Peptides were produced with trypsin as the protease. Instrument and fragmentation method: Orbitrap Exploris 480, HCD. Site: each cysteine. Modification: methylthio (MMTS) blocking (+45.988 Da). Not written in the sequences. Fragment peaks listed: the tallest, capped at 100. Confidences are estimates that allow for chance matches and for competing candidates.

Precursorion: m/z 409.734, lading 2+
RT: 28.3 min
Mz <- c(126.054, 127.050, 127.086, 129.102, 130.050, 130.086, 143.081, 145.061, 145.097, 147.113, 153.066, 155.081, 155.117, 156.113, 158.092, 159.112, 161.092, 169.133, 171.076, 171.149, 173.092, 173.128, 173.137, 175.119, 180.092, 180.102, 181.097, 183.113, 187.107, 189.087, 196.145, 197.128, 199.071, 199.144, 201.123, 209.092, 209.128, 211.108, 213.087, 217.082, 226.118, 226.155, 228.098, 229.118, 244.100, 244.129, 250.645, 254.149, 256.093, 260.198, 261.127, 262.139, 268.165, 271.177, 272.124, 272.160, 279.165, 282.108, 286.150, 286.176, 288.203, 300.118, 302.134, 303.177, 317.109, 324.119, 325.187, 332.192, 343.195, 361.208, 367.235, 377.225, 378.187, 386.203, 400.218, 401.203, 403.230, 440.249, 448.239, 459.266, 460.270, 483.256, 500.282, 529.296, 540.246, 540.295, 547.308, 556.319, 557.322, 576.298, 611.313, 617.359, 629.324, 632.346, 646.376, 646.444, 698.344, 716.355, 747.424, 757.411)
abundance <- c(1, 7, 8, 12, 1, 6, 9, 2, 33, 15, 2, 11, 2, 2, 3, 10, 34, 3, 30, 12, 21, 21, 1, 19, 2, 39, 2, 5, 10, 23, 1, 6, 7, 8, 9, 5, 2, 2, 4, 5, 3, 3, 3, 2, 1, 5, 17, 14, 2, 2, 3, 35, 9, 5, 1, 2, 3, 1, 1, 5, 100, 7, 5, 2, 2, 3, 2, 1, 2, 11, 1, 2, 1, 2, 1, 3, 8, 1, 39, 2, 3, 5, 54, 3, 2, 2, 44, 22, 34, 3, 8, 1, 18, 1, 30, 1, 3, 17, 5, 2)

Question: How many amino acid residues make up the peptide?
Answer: Peptide length = 8 residues.

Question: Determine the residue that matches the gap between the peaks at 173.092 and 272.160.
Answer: Gap of 99.068 observed, consistent with residue mass 99.068 for valine (V).

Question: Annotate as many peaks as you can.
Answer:
129.102	y1-H2O
130.086	y1-NH3
145.097	a2
147.113	y1
155.081	b2-H2O
173.092	b2
244.129	y2-H2O
254.149	b3-H2O
262.139	y2
268.165	VVS-H2O internal
272.160	b3
286.176	VVS internal
302.134	SVD internal
343.195	y3-H2O
361.208	y3
401.203	VSVD internal
440.249	b5-H2O
448.239	y4
529.296	y5-H2O
547.308	y5
646.376	y6
747.424	y7

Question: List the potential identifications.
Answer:
- ATVVSVDK [0.99]

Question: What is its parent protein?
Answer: RRM domain-containing protein (AXG93_2528s1180, A0A176WQD7), residues 263 to 270 (other genes whose proteins hold it: 1).